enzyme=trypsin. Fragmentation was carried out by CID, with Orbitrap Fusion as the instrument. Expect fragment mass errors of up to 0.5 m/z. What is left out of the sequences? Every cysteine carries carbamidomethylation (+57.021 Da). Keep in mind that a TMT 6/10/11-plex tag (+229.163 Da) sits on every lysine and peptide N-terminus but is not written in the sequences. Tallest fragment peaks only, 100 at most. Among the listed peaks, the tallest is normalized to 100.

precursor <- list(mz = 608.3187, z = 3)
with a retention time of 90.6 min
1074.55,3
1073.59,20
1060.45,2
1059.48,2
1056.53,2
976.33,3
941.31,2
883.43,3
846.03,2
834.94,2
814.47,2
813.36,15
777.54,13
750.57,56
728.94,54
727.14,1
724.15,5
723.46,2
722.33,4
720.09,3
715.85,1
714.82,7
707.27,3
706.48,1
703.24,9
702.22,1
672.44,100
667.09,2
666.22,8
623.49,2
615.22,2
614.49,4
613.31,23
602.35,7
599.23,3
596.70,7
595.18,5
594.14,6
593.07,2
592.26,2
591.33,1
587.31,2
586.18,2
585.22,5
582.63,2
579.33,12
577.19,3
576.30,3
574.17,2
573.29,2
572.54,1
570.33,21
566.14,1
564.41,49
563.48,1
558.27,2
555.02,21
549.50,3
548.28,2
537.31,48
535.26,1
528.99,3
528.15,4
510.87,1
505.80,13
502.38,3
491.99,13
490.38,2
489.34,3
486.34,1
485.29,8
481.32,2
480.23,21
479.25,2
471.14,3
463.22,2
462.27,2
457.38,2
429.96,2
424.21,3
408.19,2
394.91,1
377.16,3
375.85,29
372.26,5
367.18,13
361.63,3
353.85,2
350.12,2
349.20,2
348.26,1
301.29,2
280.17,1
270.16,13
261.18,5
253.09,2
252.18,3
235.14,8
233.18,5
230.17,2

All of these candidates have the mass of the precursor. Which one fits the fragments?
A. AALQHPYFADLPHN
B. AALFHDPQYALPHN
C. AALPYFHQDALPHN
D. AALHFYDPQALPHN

Best fit: A
Series b and y, matched ions: 22 for A, 14 for B, 13 for C and 12 for D.

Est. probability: 99%
Identified fragments: 270.16 -> y2, 367.18 -> y3, 480.23 -> y4, 666.22 -> y6, 813.36 -> y7, 976.33 -> y8, 1073.59 -> y9, 537.31 -> y9^2+, 301.29 -> b1, 372.26 -> b2, 485.29 -> b3, 613.31 -> b4, 750.57 -> b5, 375.85 -> b5^2+, 424.21 -> b6^2+, 505.80 -> b7^2+, 579.33 -> b8^2+, 672.44 -> b10^2+, 728.94 -> b11^2+, 777.54 -> b12^2+, 846.03 -> b13^2+, 564.41 -> b13^3+, 463.22 -> y4-NH3, 570.33 -> b8-H2O^2+, 457.38 -> a3, 481.32 -> y4 isotope, 486.34 -> b3 isotope, 614.49 -> b4 isotope, 667.09 -> y6 isotope, 814.47 -> y7 isotope, 1074.55 -> y9 isotope